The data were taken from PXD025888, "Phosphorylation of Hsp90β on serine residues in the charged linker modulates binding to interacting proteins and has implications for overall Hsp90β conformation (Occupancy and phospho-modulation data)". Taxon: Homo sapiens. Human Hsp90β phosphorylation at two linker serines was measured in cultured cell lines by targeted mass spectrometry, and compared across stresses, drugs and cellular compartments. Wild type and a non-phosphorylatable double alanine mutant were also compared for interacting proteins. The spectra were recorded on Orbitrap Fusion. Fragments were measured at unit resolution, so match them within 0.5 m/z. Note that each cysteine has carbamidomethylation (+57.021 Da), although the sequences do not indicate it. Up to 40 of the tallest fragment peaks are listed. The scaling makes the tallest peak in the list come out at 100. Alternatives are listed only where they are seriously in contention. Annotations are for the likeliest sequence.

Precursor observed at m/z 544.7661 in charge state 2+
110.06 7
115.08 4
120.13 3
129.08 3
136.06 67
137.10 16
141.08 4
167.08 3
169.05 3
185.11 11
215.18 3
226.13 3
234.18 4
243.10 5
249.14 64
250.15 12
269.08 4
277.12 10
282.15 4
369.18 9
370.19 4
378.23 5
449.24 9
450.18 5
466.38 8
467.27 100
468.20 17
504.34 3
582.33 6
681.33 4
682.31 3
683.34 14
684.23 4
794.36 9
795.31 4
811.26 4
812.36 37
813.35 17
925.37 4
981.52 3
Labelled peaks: y(1) (185.11), y(3) (370.19), y(4) (467.27), y(4)^2 (234.18), y(5) (582.33), y(6) (683.34), y(7) (812.36), y(8) (925.37), b(2) (277.12), y(1)-H2O (167.08), y(2)-NH3 (282.15), y(4)-H2O (449.24), y(7)-H2O (794.36), a(2) (249.14), a(3) (378.23), y(4) iso1 (468.20), y(6) iso1 (684.23), y(7) iso1 (813.35)
Top candidate: YIETDPANR(+10.01)
Conf.: 0.99
PTMs: a heavy SILAC label on R9 | Monoisotopic mass: 1087.5174 Da | Mass error: +0.3 ppm | Intensity explained: 65% | From protein: Gelsolin (GSN, P06396) | Position in protein: 730-738 | Taxon: Homo sapiens | Neutral mass: 1087.518 Da | Order not shown by the fragments: A7-N8